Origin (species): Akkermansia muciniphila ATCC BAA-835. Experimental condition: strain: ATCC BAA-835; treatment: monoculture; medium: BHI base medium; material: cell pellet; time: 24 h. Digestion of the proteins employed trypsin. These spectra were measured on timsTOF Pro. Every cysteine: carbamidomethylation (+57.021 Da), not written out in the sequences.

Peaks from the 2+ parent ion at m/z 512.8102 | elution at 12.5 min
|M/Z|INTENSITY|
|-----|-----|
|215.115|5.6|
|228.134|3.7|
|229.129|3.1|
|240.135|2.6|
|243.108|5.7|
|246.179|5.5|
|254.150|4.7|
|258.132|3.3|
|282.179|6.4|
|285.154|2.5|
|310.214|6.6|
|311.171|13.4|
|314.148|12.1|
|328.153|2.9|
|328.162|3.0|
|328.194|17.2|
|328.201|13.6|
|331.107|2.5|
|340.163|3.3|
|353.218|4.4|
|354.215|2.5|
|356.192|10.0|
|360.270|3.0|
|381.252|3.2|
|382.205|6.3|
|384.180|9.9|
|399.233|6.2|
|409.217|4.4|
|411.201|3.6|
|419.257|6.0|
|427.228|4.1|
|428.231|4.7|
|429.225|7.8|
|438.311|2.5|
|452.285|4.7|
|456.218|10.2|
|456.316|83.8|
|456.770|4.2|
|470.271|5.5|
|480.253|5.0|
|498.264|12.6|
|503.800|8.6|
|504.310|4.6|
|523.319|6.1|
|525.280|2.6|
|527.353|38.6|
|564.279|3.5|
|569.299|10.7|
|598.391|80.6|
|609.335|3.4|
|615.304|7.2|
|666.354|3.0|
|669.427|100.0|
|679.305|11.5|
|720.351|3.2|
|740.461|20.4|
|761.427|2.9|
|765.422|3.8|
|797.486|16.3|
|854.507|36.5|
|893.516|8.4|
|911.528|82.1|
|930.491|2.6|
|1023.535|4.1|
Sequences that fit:
- LGGGAAAAPIVK [0.99]
Modifications: none; Elemental formula: C46H81N13O13; Precursor error: -1.8 ppm; Bond coverage: 10 of 11; Neutral mass: 1023.606 Da
Fragment assignments: {"b3": 228.134, "int(AAP)": 240.135, "int(GGGA)": 243.108, "y2": 246.179, "int(API)": 282.179, "b4": 285.154, "int(AAAP)": 311.171, "int(AAPI)": 353.218, "b5": 356.192, "a6": 399.233, "b6-H2O": 409.217, "b6": 427.228, "y4": 456.316, "a7": 470.271, "b7-H2O": 480.253, "b7": 498.264, "precursor-H2O²⁺": 503.800, "y5": 527.353, "b8": 569.299, "y6": 598.391, "b9": 666.354, "y7": 669.427, "y8": 740.461, "b10-H2O": 761.427, "y9": 797.486, "y10": 854.507, "y11": 911.528}